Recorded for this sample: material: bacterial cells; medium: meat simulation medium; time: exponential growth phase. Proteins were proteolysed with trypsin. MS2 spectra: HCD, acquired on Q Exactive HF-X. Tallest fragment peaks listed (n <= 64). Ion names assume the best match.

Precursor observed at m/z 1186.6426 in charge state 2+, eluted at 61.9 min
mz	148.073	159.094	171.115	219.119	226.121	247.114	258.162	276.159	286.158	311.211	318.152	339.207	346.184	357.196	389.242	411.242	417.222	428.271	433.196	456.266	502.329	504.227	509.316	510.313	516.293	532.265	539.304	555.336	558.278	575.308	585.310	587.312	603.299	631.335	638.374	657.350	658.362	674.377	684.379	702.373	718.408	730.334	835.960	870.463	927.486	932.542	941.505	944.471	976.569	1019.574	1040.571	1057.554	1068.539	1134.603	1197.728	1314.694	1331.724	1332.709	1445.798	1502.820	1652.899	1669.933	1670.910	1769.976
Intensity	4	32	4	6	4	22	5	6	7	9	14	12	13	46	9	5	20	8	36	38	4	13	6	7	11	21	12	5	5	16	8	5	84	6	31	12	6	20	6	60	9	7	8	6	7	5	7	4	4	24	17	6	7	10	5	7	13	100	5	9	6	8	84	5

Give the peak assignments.
159.094 imm(W) | 171.115 b2 | 219.119 int. VM(+15.99)-CO | 226.121 int. PAG | 247.114 int. VM(+15.99) | 258.162 int. VW-CO | 276.159 y2 | 286.158 int. VW | 339.207 int. PAGI | 346.184 int. VM(+15.99)V | 357.196 b3 | 389.242 y3 | 428.271 a4 | 433.196 int. WVM(+15.99) | 456.266 b4 | 502.329 y4 | 532.265 int. VWVM(+15.99) | 539.304 b5-CH4SO | 575.308 a5 | 603.299 b5 | 638.374 b6-CH4SO | 674.377 a6 | 702.373 b6 | 718.408 y6 | 835.960 y16 2+ | 870.463 b8 | 927.486 b9 | 932.542 y8 | 976.569 b10-CH4SO | 1019.574 y9 | 1040.571 b10 | 1134.603 y10 | 1314.694 y12-H2O | 1332.709 y12 | 1445.798 y13 | 1502.820 y14 | 1652.899 y16-H2O | 1670.910 y16 | 1769.976 y17

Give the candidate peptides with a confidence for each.
* AVWVM(+15.99)VPAGIPTN(+0.98)STIDTLIEK, near certain

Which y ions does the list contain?
y2, y3, y4, y6, y8, y9, y10, y12, y13, y14, y16 and y17.